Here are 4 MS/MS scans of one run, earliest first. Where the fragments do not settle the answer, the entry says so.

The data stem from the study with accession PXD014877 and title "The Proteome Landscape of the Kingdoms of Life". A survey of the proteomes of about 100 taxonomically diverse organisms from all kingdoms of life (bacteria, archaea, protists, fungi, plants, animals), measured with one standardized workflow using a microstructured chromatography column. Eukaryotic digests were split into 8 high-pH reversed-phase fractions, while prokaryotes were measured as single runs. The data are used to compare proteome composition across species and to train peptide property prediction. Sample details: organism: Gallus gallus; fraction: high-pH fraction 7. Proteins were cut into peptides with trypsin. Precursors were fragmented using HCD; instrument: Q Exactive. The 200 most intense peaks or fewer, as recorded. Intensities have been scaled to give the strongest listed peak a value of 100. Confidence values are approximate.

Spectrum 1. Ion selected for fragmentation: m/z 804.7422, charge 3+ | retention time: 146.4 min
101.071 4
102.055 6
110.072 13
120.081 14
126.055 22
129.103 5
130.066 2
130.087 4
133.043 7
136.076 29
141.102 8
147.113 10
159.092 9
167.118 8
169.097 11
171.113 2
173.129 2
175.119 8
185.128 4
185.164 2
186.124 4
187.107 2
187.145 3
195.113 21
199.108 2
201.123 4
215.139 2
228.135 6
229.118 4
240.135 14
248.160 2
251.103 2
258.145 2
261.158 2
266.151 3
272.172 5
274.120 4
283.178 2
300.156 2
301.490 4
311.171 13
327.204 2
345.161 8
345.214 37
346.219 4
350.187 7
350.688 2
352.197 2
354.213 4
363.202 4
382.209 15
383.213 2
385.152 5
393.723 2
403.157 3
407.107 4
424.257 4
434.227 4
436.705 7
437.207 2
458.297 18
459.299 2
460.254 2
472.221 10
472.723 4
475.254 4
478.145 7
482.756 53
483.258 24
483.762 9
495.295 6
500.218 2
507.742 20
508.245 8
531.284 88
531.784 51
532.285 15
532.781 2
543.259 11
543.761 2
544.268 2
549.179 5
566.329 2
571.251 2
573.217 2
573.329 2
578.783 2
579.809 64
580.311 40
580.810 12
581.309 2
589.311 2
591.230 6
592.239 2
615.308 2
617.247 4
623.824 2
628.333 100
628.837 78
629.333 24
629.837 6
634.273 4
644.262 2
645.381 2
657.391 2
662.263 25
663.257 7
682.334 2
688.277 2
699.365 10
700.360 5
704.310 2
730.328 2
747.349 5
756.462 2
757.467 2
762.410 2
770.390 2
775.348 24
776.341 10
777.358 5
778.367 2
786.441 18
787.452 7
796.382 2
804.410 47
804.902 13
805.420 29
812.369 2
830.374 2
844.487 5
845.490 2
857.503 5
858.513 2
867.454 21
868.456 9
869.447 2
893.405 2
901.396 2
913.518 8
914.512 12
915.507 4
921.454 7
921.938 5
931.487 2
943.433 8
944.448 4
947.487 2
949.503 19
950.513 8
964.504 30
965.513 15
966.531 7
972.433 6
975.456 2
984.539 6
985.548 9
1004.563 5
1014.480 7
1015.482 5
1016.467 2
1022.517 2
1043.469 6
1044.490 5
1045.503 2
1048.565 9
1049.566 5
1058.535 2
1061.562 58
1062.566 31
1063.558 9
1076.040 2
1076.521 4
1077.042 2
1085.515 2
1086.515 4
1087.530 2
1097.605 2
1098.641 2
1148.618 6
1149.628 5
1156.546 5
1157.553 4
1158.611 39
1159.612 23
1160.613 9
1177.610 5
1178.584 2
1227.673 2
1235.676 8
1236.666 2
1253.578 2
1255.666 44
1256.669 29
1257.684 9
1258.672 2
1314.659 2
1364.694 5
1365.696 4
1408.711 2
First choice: IAC[Carbamidomethyl]MDALPAAAAPPPPPAPGPC[Carbamidomethyl]LR at M+1 [0.99]
Peak identities:
- 175.119: y(1)
- 699.365: y(6)
- 350.187: y(6)++
- 770.390: y(7)
- 867.454: y(8)
- 434.227: y(8)++
- 964.504: y(9)
- 482.756: y(9)++
- 1061.562: y(10)
- 531.284: y(10)++
- 1158.611: y(11)
- 579.809: y(11)++
- 1255.666: y(12)
- 628.333: y(12)++
- 185.128: b(2)
- 345.161: b(3)
- 591.230: b(5)
- 662.263: b(6)
- 775.348: b(7)
- 943.433: b(9)
- 1014.480: b(10)
- 1085.515: b(11)
- 1156.546: b(12)
- 682.334: y(6)-NH3
- 947.487: y(9)-NH3
- 167.118: b(2)-H2O
- 573.217: b(5)-H2O
- 644.262: b(6)-H2O
- 634.273: a(6)
- 747.349: a(7)
- 804.410: parent+++
- 141.102: internal PA-CO
- 169.097: internal PA
- 195.113: internal PP
- 240.135: internal PAA
- 266.151: internal APP
- 300.156: internal DAL
- 311.171: internal PAAA
- 363.202: internal APPP
- 382.209: internal PAAAA
- 407.107: internal C[Carbamidomethyl]MD
- 460.254: internal PPPPA
- 478.145: internal AC[Carbamidomethyl]MD
- 133.043: imm C(cam)
- 350.688: y(6)++ isotope
- 383.213: internal PAAAA isotope
- 483.258: y(9)++ isotope
- 483.762: y(9)++ 2nd isotope
- 531.784: y(10)++ isotope
- 532.285: y(10)++ 2nd isotope
- 580.311: y(11)++ isotope
- 580.810: y(11)++ 2nd isotope
- 581.309: y(11)++ 3rd isotope
- 592.239: b(5) isotope
- 628.837: y(12)++ isotope
- 629.333: y(12)++ 2nd isotope
- 629.837: y(12)++ 3rd isotope
- 868.456: y(8) isotope
- 965.513: y(9) isotope
- 1015.482: b(10) isotope
- 1062.566: y(10) isotope
- 1086.515: b(11) isotope
- 1157.553: b(12) isotope
- 1159.612: y(11) isotope
- 1160.613: y(11) 2nd isotope
- 1256.669: y(12) isotope

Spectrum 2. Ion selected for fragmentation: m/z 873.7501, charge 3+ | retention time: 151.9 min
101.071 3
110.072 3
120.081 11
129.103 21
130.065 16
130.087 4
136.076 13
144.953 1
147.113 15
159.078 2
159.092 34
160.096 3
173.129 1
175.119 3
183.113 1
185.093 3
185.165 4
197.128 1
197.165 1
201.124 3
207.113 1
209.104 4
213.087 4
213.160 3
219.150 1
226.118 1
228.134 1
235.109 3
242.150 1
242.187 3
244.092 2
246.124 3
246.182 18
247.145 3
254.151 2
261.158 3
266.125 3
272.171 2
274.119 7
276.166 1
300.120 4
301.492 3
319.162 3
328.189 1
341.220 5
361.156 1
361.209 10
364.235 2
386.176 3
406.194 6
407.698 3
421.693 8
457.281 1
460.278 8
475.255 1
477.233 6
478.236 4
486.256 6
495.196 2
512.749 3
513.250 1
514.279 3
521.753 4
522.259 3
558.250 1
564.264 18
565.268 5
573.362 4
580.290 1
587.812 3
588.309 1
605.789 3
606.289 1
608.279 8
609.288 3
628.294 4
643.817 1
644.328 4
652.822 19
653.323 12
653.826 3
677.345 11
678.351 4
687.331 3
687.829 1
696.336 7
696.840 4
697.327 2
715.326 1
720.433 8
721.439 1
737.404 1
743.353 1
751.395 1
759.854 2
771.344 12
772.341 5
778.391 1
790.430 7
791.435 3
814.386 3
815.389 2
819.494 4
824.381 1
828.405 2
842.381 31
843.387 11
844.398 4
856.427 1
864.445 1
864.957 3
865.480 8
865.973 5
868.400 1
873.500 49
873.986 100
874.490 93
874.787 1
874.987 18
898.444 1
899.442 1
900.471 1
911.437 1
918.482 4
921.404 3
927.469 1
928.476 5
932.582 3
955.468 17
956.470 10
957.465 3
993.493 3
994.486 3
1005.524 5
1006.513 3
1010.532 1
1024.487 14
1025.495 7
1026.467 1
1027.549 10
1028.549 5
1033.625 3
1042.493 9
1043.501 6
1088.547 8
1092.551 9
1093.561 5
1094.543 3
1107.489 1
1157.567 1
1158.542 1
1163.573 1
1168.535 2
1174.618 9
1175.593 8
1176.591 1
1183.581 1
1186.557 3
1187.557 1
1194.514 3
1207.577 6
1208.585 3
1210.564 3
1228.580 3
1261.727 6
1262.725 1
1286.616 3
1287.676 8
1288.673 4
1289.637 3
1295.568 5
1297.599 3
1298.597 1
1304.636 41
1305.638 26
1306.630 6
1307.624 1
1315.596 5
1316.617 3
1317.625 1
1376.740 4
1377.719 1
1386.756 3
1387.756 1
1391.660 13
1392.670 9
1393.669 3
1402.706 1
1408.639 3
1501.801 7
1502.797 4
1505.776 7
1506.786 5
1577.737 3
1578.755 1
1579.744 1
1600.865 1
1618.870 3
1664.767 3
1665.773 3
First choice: AH[Carbamidomethyl]DGGIYAISWSPDSSQLLSASGDK [0.65]; or [Carbamidomethyl]-AHDGGIYAISWSPDSSQLLSASGDK [0.05]; or anything else [0.30]
Same sequence; the site is what is uncertain.
Peak identities, assuming the first:
- 147.113: y(1)
- 319.162: y(3)
- 406.194: y(4)
- 477.233: y(5)
- 564.264: y(6)
- 677.345: y(7)
- 790.430: y(8)
- 918.482: y(9)
- 1005.524: y(10)
- 1092.551: y(11)
- 1207.577: y(12)
- 1304.636: y(13)
- 652.822: y(13)++
- 1391.660: y(14)
- 696.336: y(14)++
- 1577.737: y(15)
- 1664.767: y(16)
- 266.125: b(2)
- 495.196: b(5)
- 608.279: b(6)
- 771.344: b(7)
- 386.176: b(7)++
- 842.381: b(8)
- 421.693: b(8)++
- 955.468: b(9)
- 1042.493: b(10)
- 521.753: b(10)++
- 1228.580: b(11)
- 1315.596: b(12)
- 129.103: y(1)-H2O
- 130.087: y(1)-NH3
- 274.119: y(6)-NH3++
- 900.471: y(9)-H2O
- 1286.616: y(13)-H2O
- 643.817: y(13)-H2O++
- 687.331: y(14)-H2O++
- 824.381: b(8)-H2O
- 1024.487: b(10)-H2O
- 512.749: b(10)-H2O++
- 1210.564: b(11)-H2O
- 605.789: b(11)-H2O++
- 1297.599: b(12)-H2O
- 743.353: a(7)
- 814.386: a(8)
- 927.469: a(9)
- 159.078: internal SA
- 173.129: internal IS-CO
- 183.113: internal IS-H2O
- 185.093: internal SP
- 201.124: internal IS
- 207.113: internal YA-CO
- 213.087: internal PD
- 228.134: internal GGI
- 235.109: internal YA
- 242.150: internal QL
- 300.120: internal SPD
- 628.294: internal PDSSQL
- 101.071: imm Q
- 110.072: imm H
- 136.076: imm Y
- 159.092: imm W
- 160.096: imm W isotope
- 478.236: y(5) isotope
- 513.250: b(10)-H2O++ isotope
- 522.259: b(10)++ isotope
- 565.268: y(6) isotope
- 606.289: b(11)-H2O++ isotope
- 609.288: b(6) isotope
- 653.323: y(13)++ isotope
- 653.826: y(13)++ 2nd isotope
- 678.351: y(7) isotope
- 687.829: y(14)-H2O++ isotope
- 696.840: y(14)++ isotope
- 772.341: b(7) isotope
- 791.435: y(8) isotope
- 815.389: a(8) isotope
- 843.387: b(8) isotope
- 844.398: b(8) 2nd isotope
- 956.470: b(9) isotope
- 957.465: b(9) 2nd isotope
- 1025.495: b(10)-H2O isotope
- 1043.501: b(10) isotope
- 1093.561: y(11) isotope
- 1208.585: y(12) isotope
- 1298.597: b(12)-H2O isotope
- 1305.638: y(13) isotope
- 1392.670: y(14) isotope
- 1393.669: y(14) 2nd isotope
- 1665.773: y(16) isotope

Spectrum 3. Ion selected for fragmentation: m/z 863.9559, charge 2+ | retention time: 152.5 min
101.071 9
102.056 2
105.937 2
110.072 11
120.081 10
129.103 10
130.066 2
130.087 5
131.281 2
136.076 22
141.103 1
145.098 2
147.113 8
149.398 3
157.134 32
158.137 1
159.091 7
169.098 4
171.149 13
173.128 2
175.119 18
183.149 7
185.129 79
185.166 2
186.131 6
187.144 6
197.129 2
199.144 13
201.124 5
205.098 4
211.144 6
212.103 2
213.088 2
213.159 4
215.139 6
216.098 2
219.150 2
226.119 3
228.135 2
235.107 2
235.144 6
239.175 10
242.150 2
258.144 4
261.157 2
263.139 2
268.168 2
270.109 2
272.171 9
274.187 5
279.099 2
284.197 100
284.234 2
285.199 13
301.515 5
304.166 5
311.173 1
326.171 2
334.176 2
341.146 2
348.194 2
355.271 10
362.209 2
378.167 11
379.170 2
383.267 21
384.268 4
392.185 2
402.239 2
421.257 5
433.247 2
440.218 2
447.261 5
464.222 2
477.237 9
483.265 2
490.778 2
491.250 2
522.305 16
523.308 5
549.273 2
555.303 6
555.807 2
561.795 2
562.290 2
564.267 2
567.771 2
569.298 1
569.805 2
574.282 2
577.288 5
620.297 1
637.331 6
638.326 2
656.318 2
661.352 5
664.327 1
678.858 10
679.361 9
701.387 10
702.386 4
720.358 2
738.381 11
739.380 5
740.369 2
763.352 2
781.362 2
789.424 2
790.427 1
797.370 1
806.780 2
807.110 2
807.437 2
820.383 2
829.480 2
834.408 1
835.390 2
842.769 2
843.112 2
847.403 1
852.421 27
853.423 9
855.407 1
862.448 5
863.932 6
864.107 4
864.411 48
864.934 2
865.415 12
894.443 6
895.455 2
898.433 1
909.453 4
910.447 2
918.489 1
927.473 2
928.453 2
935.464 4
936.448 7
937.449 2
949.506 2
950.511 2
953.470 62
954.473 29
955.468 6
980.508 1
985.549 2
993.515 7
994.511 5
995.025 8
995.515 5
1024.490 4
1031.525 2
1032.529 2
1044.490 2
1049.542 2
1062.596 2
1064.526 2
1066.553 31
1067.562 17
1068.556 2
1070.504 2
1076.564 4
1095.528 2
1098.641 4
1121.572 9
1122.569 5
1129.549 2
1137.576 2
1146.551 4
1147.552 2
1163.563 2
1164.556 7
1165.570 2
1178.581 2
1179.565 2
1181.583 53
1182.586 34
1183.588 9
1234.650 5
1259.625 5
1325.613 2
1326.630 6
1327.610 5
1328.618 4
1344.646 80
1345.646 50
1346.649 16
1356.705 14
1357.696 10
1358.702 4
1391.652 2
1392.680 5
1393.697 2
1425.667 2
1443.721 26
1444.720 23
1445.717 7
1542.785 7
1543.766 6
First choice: AIVVYDITNTDTFVR [0.99]
Peak identities:
- 175.119: y(1)
- 274.187: y(2)
- 421.257: y(3)
- 522.305: y(4)
- 637.331: y(5)
- 738.381: y(6)
- 852.421: y(7)
- 953.470: y(8)
- 477.237: y(8)++
- 1066.553: y(9)
- 1181.583: y(10)
- 1344.646: y(11)
- 1443.721: y(12)
- 1542.785: y(13)
- 185.129: b(2)
- 284.197: b(3)
- 383.267: b(4)
- 661.352: b(6)
- 834.408: y(7)-H2O
- 835.390: y(7)-NH3
- 935.464: y(8)-H2O
- 936.448: y(8)-NH3
- 1163.563: y(10)-H2O
- 1164.556: y(10)-NH3
- 1326.630: y(11)-H2O
- 1327.610: y(11)-NH3
- 157.134: a(2)
- 355.271: a(4)
- 171.149: internal VV-CO
- 185.166: internal IV-CO
- 187.144: internal IT-CO
- 197.129: internal IT-H2O
- 199.144: internal VV
- 213.159: internal IV
- 215.139: internal IT
- 216.098: internal TN
- 235.144: internal VY-CO
- 263.139: internal VY
- 279.099: internal YD
- 348.194: internal TFV
- 362.209: internal VVY
- 378.167: internal VYD
- 392.185: internal YDI
- 491.250: internal VYDI
- 120.081: imm F
- 136.076: imm Y
- 158.137: a(2) isotope
- 186.131: b(2) isotope
- 285.199: b(3) isotope
- 379.170: internal VYD isotope
- 384.268: b(4) isotope
- 523.308: y(4) isotope
- 739.380: y(6) isotope
- 853.423: y(7) isotope
- 937.449: y(8)-NH3 isotope
- 954.473: y(8) isotope
- 955.468: y(8) 2nd isotope
- 1067.562: y(9) isotope
- 1068.556: y(9) 2nd isotope
- 1165.570: y(10)-NH3 isotope
- 1182.586: y(10) isotope
- 1183.588: y(10) 2nd isotope
- 1328.618: y(11)-NH3 isotope
- 1345.646: y(11) isotope
- 1346.649: y(11) 2nd isotope
- 1444.720: y(12) isotope
- 1445.717: y(12) 2nd isotope

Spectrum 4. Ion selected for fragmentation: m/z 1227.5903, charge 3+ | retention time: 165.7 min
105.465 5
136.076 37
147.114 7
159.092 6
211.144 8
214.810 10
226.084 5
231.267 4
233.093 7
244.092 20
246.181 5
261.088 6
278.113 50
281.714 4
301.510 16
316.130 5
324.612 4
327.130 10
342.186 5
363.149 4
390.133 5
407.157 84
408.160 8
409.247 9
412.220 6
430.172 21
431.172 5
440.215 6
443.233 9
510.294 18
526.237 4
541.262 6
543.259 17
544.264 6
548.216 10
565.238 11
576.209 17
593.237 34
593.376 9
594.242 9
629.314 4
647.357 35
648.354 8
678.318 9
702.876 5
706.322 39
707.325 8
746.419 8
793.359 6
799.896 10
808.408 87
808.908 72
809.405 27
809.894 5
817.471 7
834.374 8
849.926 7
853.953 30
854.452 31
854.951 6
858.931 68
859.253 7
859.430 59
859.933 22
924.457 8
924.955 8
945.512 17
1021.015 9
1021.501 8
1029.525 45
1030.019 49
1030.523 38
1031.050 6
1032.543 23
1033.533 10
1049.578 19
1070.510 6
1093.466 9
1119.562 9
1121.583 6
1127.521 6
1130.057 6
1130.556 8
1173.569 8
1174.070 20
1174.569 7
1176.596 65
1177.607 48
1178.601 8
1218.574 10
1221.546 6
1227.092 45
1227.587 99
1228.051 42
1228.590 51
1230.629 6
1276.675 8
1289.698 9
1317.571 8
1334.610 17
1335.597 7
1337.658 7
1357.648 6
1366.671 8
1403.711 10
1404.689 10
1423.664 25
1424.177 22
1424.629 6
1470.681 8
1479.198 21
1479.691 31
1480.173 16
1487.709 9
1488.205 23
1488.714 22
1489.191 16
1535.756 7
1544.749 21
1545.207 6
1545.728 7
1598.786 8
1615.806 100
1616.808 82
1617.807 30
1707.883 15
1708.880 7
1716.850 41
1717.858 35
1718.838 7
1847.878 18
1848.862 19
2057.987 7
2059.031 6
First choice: YNEWLQDGSQLSSNPLMTPDNLGSSGAAVHTYVK at M+1 [0.80]; or anything else [0.20]
Peak identities:
- 147.114: y(1)
- 246.181: y(2)
- 409.247: y(3)
- 510.294: y(4)
- 647.357: y(5)
- 746.419: y(6)
- 817.471: y(7)
- 945.512: y(9)
- 1032.543: y(10)
- 1119.562: y(11)
- 1176.596: y(12)
- 1289.698: y(13)
- 1403.711: y(14)
- 1615.806: y(16)
- 808.408: y(16)++
- 1716.850: y(17)
- 858.931: y(17)++
- 1847.878: y(18)
- 924.457: y(18)++
- 1029.525: y(20)++
- 1130.057: y(22)++
- 1173.569: y(23)++
- 1337.658: y(26)++
- 1423.664: y(28)++
- 1487.709: y(29)++
- 278.113: b(2)
- 407.157: b(3)
- 593.237: b(4)
- 706.322: b(5)
- 834.374: b(6)
- 1093.466: b(9)
- 1334.610: b(11)
- 1598.786: y(16)-NH3
- 799.896: y(16)-NH3++
- 849.926: y(17)-H2O++
- 1021.015: y(20)-NH3++
- 1357.648: y(27)-NH3++
- 1479.198: y(29)-NH3++
- 1535.756: y(30)-NH3++
- 261.088: b(2)-NH3
- 390.133: b(3)-NH3
- 576.209: b(4)-NH3
- 1317.571: b(11)-NH3
- 565.238: a(4)
- 211.144: internal PL
- 226.084: internal NE-H2O
- 233.093: internal MT
- 244.092: internal NE
- 316.130: internal EW
- 327.130: internal PDN
- 342.186: internal PLM
- 412.220: internal SNPL
- 430.172: internal NEW
- 440.215: internal PDNL
- 443.233: internal PLMT
- 543.259: internal NEWL
- 136.076: imm Y
- 159.092: imm W
- 408.160: b(3) isotope
- 431.172: internal NEW isotope
- 544.264: internal NEWL isotope
- 594.242: b(4) isotope
- 648.354: y(5) isotope
- 707.325: b(5) isotope
- 808.908: y(16)++ isotope
- 809.405: y(16)++ 2nd isotope
- 859.430: y(17)++ isotope
- 859.933: y(17)++ 2nd isotope
- 924.955: y(18)++ isotope
- 1030.019: y(20)++ isotope
- 1030.523: y(20)++ 2nd isotope
- 1130.556: y(22)++ isotope
- 1174.070: y(23)++ isotope
- 1174.569: y(23)++ 2nd isotope
- 1177.607: y(12) isotope
- 1178.601: y(12) 2nd isotope
- 1424.177: y(28)++ isotope
- 1479.691: y(29)-NH3++ isotope
- 1488.205: y(29)++ isotope
- 1488.714: y(29)++ 2nd isotope
- 1616.808: y(16) isotope
- 1617.807: y(16) 2nd isotope
- 1717.858: y(17) isotope